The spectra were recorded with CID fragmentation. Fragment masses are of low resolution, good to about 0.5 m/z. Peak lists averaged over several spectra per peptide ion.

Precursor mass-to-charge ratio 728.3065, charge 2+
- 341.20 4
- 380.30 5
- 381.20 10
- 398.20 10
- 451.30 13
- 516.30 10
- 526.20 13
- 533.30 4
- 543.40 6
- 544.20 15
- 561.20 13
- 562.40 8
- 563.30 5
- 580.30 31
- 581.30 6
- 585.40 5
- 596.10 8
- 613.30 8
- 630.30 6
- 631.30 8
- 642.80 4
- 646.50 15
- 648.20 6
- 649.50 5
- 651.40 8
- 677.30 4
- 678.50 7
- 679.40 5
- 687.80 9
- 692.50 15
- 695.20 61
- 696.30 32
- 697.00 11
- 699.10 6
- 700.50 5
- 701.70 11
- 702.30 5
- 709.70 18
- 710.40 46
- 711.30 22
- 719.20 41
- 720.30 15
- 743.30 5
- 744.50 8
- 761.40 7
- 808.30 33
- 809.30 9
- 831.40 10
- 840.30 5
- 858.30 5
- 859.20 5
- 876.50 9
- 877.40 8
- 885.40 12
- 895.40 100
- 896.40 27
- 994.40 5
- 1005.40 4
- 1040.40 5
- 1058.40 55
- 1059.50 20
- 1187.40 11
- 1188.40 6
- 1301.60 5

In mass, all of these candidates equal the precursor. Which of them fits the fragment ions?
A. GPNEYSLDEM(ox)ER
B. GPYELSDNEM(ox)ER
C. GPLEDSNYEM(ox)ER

Select A (GPNEYSLDEM(ox)ER). How many b and y ions does each candidate match? 15 for A, 8 for B and 9 for C.

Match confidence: near certain, 99%
Interpreted peaks: b4-NH3 = 381.20; b4 = 398.20; y3 = 451.30; a5 = 533.30; b5-NH3 = 544.20; b5 = 561.20; y4 = 580.30; y4 isotope = 581.30; b6-H2O = 630.30; b6-NH3 = 631.30; b6 = 648.20; y10²⁺ = 651.40; y5-H2O = 677.30; y5 = 695.20; y5 isotope = 696.30; prec-H2O²⁺ = 719.20; b7-H2O = 743.30; b7 = 761.40; y6 = 808.30; y6 isotope = 809.30; b8-H2O = 858.30; y7 = 895.40; y7 isotope = 896.40; b9 = 1005.40; y8-H2O = 1040.40; y8 = 1058.40; y8 isotope = 1059.50; y9 = 1187.40; y9 isotope = 1188.40; y10 = 1301.60